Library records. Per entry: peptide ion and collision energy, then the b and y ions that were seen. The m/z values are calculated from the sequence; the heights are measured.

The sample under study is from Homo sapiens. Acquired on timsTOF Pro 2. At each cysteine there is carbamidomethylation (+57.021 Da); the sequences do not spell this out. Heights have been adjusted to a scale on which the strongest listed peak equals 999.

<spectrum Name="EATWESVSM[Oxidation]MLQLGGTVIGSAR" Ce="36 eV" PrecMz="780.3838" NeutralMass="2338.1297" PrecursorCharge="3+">
<mz_values>390.21 488.21 503.29 586.34 602.36 617.26 651.86 703.41 704.29 725.38 760.43 768.90 803.36 817.45 818.43 890.39 926.47 930.54 1037.42 1058.60 1168.46 1281.55</mz_values>
<intensity_values>271 302 251 584 338 343 394 102 159 338 359 440 195 999 179 123 348 348 61 461 174 174</intensity_values>
<ann>"y4" "b4" "y5" "y12²⁺" "y6" "b5" "y13²⁺" "y7" "b6" "y14²⁺" "y8" "y15²⁺" "b7" "y9" "y16²⁺" "b8" "y18²⁺" "y10" "b9" "y11" "b10" "b11"</ann>
</spectrum>

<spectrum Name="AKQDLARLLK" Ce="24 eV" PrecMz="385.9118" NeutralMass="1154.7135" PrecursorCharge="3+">
<mz_values>357.26 373.28 443.22 478.80 529.38 542.85 556.31 600.42 713.50 828.53 896.53 956.59</mz_values>
<intensity_values>627 999 813 999 732 848 709 267 755 906 267 232</intensity_values>
<ann>"y6²⁺" "y3" "b4" "y8²⁺" "y4" "y9²⁺" "b5" "y5" "y6" "y7" "b8" "y8"</ann>
</spectrum>

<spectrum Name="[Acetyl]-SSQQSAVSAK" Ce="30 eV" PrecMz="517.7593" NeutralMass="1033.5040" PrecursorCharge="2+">
<mz_values>305.18 345.14 404.25 473.20 475.29 560.23 562.32 631.27 690.38 730.34 818.44 905.47</mz_values>
<intensity_values>405 521 509 380 276 208 999 343 877 490 233 447</intensity_values>
<ann>"y3" "b3" "y4" "b4" "y5" "b5" "y6" "b6" "y7" "b7" "y8" "y9"</ann>
</spectrum>

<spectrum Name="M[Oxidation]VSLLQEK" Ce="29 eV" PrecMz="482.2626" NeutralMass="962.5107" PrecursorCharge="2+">
<mz_values>276.16 334.14 404.21 447.23 517.30 560.31 630.38 688.37 717.41 816.48</mz_values>
<intensity_values>215 205 184 184 211 208 406 153 999 242</intensity_values>
<ann>"y2" "b3" "y3" "b4" "y4" "b5" "y5" "b6" "y6" "y7"</ann>
</spectrum>